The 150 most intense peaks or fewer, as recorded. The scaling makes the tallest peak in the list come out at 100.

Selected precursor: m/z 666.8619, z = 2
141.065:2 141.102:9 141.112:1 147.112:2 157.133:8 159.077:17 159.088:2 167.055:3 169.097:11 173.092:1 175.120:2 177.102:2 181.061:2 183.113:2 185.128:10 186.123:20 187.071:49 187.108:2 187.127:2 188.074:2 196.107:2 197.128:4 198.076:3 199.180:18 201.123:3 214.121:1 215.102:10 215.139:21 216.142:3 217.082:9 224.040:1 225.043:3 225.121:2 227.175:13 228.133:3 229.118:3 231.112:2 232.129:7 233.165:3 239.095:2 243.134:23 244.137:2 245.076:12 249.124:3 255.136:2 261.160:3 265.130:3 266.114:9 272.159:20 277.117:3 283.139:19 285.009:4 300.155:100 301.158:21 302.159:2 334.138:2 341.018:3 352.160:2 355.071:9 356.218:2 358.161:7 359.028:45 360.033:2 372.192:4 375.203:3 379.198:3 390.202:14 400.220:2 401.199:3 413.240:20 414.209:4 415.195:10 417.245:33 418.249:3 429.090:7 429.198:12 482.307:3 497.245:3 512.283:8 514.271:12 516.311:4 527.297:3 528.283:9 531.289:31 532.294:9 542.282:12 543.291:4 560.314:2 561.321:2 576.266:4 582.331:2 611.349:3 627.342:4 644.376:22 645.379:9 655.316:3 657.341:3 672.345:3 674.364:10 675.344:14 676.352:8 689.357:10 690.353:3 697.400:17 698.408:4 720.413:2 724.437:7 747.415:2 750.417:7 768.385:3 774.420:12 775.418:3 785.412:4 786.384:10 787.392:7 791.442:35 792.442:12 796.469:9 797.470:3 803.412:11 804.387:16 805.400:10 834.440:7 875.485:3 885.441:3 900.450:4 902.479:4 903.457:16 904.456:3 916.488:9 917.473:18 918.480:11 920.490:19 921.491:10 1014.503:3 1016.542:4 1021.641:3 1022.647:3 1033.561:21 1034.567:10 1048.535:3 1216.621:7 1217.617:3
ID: DAILEFLNK[+57.0215]NV, probability 90%
Formula: C60H97N15O19; Error: +0.5 ppm; Share of listed intensity explained: 57%; Bond coverage: 8 of 10; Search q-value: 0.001; Protein match: Thioredoxin (B9G79_06925, A0A1Z3N778); Protein positions: 98-108; Residues whose order the peaks leave open: D1-A2, N10-V11
Fragment assignments: b3 at 300.155; b2 at 187.071; y6 at 791.442; y3 at 417.245; y4 at 531.289; internal-LE at 243.134; y5 at 644.376; internal-LE-28 at 215.139; b3 isotope at 301.158; y8 at 1033.561; a3 at 272.159; b4 at 413.240; y7 at 920.490; internal-IL-28 at 199.180; a2 at 159.077; y7-17 at 903.457; internal-LEF at 390.202; internal-IL at 227.175; y6 isotope at 792.442; y6-17 at 774.420; y4-17 at 514.271; b5 at 542.282; internal-AI at 185.128; b6 at 689.357; y8 isotope at 1034.567; y2-17 at 215.102; y7 isotope at 921.491; y5 isotope at 645.379; b8 at 916.488; y4 isotope at 532.294; internal-AI-28 at 157.133; y2 at 232.129; y5-17 at 627.342; internal-NK[+57.0215]N at 414.209; y7-18 at 902.479; y8-17 at 1016.542; internal-LEF-18 at 372.192; internal-FL at 261.160; y3 isotope at 418.249; internal-EF-28 at 249.124; internal-FLN at 375.203; internal-LNK[+57.0215]N at 527.297; internal-LE-28 isotope at 216.142; internal-EF at 277.117; y6-17 isotope at 775.418; internal-LN at 228.133; y7-17 isotope at 904.456; internal-FL-28 at 233.165; b2 isotope at 188.074; internal-ILE at 356.218; y3-17 at 400.220; b3 2nd isotope at 302.159; internal-LE isotope at 244.137

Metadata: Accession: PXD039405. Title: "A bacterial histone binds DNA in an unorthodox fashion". Sample conditions: organism: Bdellovibrio bacteriovorus; material: cells; extract: whole cell extract; method: Q Exactive, HCD, 120 min gradient. Proteins were cut into peptides with trypsin. Note that fragmentation was by HCD.